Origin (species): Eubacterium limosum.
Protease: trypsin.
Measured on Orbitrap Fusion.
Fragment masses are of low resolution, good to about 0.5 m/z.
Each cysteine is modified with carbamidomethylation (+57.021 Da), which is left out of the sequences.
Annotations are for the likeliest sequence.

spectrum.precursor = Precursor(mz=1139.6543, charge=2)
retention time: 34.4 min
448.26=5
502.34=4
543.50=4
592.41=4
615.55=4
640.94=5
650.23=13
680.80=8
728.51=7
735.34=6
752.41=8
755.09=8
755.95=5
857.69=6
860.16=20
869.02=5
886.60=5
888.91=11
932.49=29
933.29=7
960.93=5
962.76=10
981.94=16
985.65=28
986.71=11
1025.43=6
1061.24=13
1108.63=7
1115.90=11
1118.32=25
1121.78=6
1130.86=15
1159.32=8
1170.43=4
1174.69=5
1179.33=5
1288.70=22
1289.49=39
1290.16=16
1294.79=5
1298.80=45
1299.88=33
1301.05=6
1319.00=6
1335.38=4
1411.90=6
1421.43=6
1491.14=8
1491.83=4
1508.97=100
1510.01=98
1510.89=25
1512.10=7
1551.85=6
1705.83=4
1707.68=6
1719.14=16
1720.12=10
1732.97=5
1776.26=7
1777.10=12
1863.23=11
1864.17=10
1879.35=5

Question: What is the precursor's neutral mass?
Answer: A neutral mass of 2277.294 Da follows from (m/z − 1.00728) × 2.

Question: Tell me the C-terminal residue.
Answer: Arginine, i.e. R.

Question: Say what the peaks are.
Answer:
ion	m/z
y4	502.34
y5	615.55
y11-H2O^2+	640.94
y11^2+	650.23
y6	728.51
b9-H2O	752.41
y13^2+	755.09
y7	857.69
y15^2+	860.16
y16^2+ or b18^2+	888.91
y17^2+	932.49
y18^2+	981.94
y8	985.65
y8 isotope	986.71
parent-H2O^2+	1130.86
y11	1298.80
y11 isotope	1299.88
y12	1411.90
y13	1508.97
y13 isotope	1510.01
y15	1719.14
y15 isotope	1720.12
y16	1776.26
b18	1777.10
y17	1863.23
y17 isotope	1864.17

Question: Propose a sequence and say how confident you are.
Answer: TGASVSGPIPLPTDKEIITILR (high, 99%)

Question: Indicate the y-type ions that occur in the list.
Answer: y4, y5, y6, y7, y8, y11, y12, y13, y15, y16, y17 and y18.

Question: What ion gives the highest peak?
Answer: Identity of m/z 1508.97: y13 - the last 13 residues (PLPTDKEIITILR), charge 1+.

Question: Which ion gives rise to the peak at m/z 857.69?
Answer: m/z 857.69 is identified as y7, representing the last 7 residues (EIITILR), charge 1+.